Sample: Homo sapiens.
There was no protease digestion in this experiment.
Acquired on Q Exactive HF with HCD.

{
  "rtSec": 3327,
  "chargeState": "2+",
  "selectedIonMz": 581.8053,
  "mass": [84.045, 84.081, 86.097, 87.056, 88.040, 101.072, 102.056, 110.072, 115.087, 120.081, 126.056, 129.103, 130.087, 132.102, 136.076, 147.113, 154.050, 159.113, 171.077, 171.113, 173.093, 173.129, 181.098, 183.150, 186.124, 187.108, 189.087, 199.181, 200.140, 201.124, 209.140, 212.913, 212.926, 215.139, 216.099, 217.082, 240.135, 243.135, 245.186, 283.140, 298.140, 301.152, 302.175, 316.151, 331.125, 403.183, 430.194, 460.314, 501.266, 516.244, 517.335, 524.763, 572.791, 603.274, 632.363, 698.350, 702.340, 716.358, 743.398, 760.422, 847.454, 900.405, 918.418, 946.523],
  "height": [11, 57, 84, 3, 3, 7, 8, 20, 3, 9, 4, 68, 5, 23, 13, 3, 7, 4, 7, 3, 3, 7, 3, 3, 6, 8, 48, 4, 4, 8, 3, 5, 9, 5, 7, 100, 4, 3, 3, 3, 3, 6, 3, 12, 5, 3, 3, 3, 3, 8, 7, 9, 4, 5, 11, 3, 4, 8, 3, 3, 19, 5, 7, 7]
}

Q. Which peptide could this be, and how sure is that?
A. {"SEVSQDGKSLL": 0.99}

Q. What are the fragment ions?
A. 84.045 = imm. E-H2O, 84.081 = imm. K-NH3, 86.097 = imm. L/I, 88.040 = imm. D, 101.072 = imm. Q, 102.056 = imm. E, 132.102 = y(1), 159.113 = internal VS-CO, 173.129 = internal SL-CO, 186.124 = internal GK, 187.108 = internal VS, 189.087 = a(2), 201.124 = internal SL, 216.099 = internal SQ, 217.082 = b(2), 245.186 = y(2), 298.140 = b(3)-H2O, 301.152 = internal DGK, 316.151 = b(3), 331.125 = internal SQD, 403.183 = b(4), 430.194 = internal VSQD, 460.314 = y(4), 517.335 = y(5), 572.791 = p-H2O++, 632.363 = y(6), 743.398 = y(7)-NH3, 760.422 = y(7), 847.454 = y(8), 900.405 = b(9)-H2O, 918.418 = b(9), 946.523 = y(9)

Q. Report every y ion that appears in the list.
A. y1, y2, y4, y5, y6, y7, y8 and y9.